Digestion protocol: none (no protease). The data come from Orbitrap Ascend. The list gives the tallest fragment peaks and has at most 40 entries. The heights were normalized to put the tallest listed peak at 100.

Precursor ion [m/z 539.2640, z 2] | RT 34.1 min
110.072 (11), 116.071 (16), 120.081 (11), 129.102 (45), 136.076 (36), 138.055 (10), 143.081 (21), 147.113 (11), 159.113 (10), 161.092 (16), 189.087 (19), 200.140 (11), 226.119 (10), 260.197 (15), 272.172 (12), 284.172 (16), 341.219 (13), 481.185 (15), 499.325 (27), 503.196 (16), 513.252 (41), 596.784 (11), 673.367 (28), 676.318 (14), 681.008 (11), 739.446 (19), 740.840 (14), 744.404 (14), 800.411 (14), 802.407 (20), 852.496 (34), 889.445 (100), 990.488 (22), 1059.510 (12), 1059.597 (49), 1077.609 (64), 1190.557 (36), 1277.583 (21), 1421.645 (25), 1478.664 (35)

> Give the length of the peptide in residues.
It has 9 residues.

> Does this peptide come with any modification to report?
None.

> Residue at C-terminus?
Lysine (K)

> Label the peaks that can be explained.
147.113 y1+ +K
284.172 y2+ +H
673.367 y5+ +FLE
802.407 y6+ +E
889.445 y7+ +S
990.488 y8+ +T
189.087 b2+ +ST
129.102 y1-H2O+
161.092 a2+
110.072 immonium H
120.081 immonium F

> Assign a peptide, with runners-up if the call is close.
STSEFLEHK [near certain, 99%]

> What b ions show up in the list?
b2.